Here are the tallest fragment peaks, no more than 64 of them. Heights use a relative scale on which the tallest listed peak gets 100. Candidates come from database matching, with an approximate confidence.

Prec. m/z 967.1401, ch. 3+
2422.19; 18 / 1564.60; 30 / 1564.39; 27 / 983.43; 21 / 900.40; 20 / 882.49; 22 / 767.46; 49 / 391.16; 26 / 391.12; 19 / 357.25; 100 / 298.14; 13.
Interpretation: INWHYADTITQSNDSSAIDPEAIPIK (prob. 60%); alternatively another sequence or form (prob. 40%)
Measured neutral mass: 2898.398 Da
Annotated peaks: internal-PEA 298.14, y3 357.25, y7 767.46, y8 882.49, b7 900.40, b8-H2O 983.43

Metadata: Source organism: Bos taurus. Conditions of this sample: strain: TBL20 (BL20 infected with Theileria annulata Hissar); material: extracellular vesicles from culture supernatant; treatment: Theileria annulata infection; time: 12 hours conditioning; medium: RPMI with 20% EV-depleted fetal calf serum; extract: ultracentrifugation EV pellet, tryptic digest. Digestion: trypsin. The mass spectrometer used for acquisition was Q Exactive.